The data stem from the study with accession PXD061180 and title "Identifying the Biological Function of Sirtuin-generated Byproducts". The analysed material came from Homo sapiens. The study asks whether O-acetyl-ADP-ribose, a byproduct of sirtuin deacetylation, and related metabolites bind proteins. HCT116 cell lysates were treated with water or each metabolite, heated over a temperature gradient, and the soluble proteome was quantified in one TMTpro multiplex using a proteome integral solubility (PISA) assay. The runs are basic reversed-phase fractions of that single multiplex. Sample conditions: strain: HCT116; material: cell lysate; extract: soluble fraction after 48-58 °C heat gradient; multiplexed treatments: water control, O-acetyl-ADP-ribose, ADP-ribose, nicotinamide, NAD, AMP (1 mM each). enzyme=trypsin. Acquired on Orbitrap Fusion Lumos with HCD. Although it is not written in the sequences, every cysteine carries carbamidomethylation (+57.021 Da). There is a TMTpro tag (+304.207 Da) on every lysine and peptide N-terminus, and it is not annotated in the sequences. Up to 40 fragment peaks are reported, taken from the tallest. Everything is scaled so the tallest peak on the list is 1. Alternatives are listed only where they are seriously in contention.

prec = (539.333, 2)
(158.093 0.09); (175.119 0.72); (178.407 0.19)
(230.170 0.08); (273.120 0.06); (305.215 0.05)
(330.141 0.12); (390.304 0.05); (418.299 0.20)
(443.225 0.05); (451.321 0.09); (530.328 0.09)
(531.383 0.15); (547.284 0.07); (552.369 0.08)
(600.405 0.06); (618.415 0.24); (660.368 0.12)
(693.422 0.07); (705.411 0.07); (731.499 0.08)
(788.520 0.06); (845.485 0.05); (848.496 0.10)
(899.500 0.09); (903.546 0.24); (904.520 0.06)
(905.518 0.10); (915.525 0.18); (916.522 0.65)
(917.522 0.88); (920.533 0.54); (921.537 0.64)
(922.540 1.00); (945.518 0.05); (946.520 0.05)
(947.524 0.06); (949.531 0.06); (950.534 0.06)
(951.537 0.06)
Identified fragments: [(175.119, "y1"), (547.284, "y5"), (660.368, "y6"), (418.299, "b1"), (531.383, "b2"), (618.415, "b3"), (731.499, "b4"), (788.520, "b5"), (903.546, "b6"), (158.093, "y1-NH3"), (273.120, "y2-NH3"), (330.141, "y3-NH3"), (443.225, "y4-NH3"), (600.405, "b3-H2O"), (390.304, "a1"), (530.328, "p-H2O 2+"), (305.215, "intact tag")]
Potential peptides:
1. LLSLGDR, probability 99%
Calculated monoisotopic mass: 1076.6514 Da
Bond coverage: 6 of 6
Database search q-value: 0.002
Taxon: Homo sapiens
Observed mass: 1076.651 Da
Residues the ladder does not order: none